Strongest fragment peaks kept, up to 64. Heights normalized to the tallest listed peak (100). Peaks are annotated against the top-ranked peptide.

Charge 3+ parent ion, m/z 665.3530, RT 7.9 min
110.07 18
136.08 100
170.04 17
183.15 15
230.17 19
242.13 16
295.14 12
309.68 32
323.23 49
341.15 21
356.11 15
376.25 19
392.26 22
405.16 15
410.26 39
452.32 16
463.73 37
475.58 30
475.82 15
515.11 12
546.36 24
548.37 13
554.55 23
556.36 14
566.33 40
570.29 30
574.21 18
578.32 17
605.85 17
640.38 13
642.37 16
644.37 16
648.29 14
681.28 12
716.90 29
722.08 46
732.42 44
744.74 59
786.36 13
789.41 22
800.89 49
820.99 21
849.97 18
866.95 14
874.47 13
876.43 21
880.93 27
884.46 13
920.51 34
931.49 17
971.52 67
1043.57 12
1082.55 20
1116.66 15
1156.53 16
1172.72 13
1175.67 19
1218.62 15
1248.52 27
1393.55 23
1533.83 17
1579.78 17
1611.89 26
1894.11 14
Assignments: 136.08 -> Y immonium | 546.36 -> b3 | 644.37 -> y5 | 732.42 -> b5 | 874.47 -> y7 | 971.52 -> y8 | 1082.55 -> y9-17
Candidate: [TMTpro]-IGAADYQPTEQDILR
Confidence: 90%
Modifications: a TMTpro tag on the N-terminus
Chemical formula: C81[13C]7H141N21[15N]2O29
Monoisotopic mass: 1993.0441 Da
Precursor mass error: -3.5 ppm
Explained intensity: 19%
Protein: Guanine nucleotide-binding protein G(o) subunit alpha (GNAO1, P09471)
Residues: 163-177
Taxon: Homo sapiens
Neutral mass: 1993.037 Da

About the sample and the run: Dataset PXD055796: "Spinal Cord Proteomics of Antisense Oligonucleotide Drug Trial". The sample material stems from Homo sapiens. The sample: run type: fraction series; material: spinal cord tissue; extract: high-pH reversed-phase peptide fraction; fraction: 55. Digestion: trypsin. The peptide ions were fragmented by HCD; the mass spectrometer was Orbitrap Astral.